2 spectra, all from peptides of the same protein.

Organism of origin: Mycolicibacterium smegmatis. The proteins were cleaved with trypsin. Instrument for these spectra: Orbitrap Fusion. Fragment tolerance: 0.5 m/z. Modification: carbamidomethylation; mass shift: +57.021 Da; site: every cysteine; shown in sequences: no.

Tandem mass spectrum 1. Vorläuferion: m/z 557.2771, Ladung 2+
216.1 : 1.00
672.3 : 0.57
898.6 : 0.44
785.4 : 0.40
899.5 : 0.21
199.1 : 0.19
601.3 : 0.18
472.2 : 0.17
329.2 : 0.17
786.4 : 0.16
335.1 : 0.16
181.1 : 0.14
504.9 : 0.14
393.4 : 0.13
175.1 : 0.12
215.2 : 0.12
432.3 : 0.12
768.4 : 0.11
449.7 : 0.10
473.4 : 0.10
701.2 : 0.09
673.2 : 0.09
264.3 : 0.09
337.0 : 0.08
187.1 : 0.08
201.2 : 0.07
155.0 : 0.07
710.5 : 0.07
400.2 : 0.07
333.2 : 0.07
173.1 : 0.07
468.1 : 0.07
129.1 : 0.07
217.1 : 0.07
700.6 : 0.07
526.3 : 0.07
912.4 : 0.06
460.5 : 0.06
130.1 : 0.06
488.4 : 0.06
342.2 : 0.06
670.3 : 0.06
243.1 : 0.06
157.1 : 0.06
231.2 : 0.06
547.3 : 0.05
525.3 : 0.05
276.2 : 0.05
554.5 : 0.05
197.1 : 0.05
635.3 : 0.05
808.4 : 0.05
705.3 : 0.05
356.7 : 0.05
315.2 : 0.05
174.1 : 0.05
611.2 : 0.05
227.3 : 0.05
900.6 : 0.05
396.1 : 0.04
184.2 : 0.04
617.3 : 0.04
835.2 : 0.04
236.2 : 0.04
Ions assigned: b2 at 216.1; y5 at 672.3; y7 at 898.6; y6 at 785.4; y7 M+1 at 899.5; b2-NH3 at 199.1; y4 at 601.3; y3 at 472.2; b3 at 329.2; y6 M+1 at 786.4; y2 at 335.1; y8-H2O(2+) at 504.9; y6(2+) at 393.4; y1 at 175.1; y6-NH3 at 768.4; y7(2+) at 449.7; y5 M+1 at 673.2; y1-H2O at 157.1
Candidate: SQILAEHCR
Certainty: 0.99
Next best: none

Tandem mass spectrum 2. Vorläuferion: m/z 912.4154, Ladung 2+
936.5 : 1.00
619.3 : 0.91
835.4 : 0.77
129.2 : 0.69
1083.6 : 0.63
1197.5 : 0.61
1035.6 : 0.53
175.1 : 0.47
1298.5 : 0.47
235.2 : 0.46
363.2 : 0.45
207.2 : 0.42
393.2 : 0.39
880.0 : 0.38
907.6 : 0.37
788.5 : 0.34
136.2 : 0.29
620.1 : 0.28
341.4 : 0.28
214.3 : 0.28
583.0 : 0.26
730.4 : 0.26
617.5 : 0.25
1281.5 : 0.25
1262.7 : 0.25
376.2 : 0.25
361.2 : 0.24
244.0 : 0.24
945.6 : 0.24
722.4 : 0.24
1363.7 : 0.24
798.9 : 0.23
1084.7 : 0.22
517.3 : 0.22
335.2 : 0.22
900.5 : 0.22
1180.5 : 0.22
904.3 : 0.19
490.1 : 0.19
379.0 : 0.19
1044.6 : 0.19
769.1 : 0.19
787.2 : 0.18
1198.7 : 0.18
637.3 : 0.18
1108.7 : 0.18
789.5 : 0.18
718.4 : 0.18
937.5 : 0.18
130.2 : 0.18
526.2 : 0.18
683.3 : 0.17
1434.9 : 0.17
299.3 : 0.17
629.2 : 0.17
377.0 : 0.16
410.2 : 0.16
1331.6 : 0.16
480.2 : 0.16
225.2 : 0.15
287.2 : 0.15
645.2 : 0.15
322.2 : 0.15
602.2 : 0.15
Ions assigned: y8 at 936.5; y5 at 619.3; y7 at 835.4; y9 at 1083.6; y10 at 1197.5; y1 at 175.1; y11 at 1298.5; b2 at 235.2; b3 at 363.2; a2 at 207.2; y3 at 393.2; y6-H2O at 730.4; y11-NH3 at 1281.5; y3-NH3 at 376.2; y9 M+1 at 1084.7; a3 at 335.2; y10-NH3 at 1180.5; y8 M+1 at 937.5; b4 at 526.2; y2 at 322.2; y5-NH3 at 602.2
Candidate: YAQYTNFTSEPEAFR
Certainty: 0.99
Next best: none

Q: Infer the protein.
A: Luciferase-like protein (MSMEI_5564, I7GFN4).

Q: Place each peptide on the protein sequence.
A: YAQYTNFTSEPEAFR (198-212), SQILAEHCR (215-223).

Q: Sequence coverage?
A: 24 of 330 residues (7%).